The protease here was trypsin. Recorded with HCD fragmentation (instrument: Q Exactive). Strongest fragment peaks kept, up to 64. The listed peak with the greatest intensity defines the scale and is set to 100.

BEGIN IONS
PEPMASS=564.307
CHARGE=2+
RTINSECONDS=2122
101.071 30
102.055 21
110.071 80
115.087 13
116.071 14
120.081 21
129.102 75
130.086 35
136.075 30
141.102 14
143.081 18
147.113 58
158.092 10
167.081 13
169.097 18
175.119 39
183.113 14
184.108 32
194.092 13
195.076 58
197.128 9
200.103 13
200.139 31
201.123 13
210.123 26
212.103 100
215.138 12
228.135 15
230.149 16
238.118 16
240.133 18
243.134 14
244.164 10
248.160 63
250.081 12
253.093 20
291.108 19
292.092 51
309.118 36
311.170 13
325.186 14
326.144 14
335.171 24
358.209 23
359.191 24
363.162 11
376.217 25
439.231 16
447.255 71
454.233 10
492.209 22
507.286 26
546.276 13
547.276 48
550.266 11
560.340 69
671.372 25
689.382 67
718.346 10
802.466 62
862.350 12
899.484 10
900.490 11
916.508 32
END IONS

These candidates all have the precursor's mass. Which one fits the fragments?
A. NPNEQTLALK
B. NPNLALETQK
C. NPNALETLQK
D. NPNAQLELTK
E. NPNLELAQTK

E, sequence NPNLELAQTK.

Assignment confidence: 99%
Peak annotations: 147.113: y1; 248.160: y2; 376.217: y3; 447.255: y4; 560.340: y5; 689.382: y6; 802.466: y7; 916.508: y8; 507.286: y9^2+; 212.103: b2; 326.144: b3; 439.231: b4; 129.102: y1-18; 130.086: y1-17; 230.149: y2-18; 358.209: y3-18; 359.191: y3-17; 671.372: y6-18; 899.484: y8-17; 194.092: b2-18; 195.076: b2-17; 309.118: b3-17; 550.266: b5-18; 184.108: a2; 200.103: int(AQ); 200.139: int(NL-28); 215.138: int(LE-28); 228.135: int(NL); 243.134: int(LE); 325.186: int(PNL); 101.071: imm(Q); 102.055: imm(E); 900.490: y8-17 iso1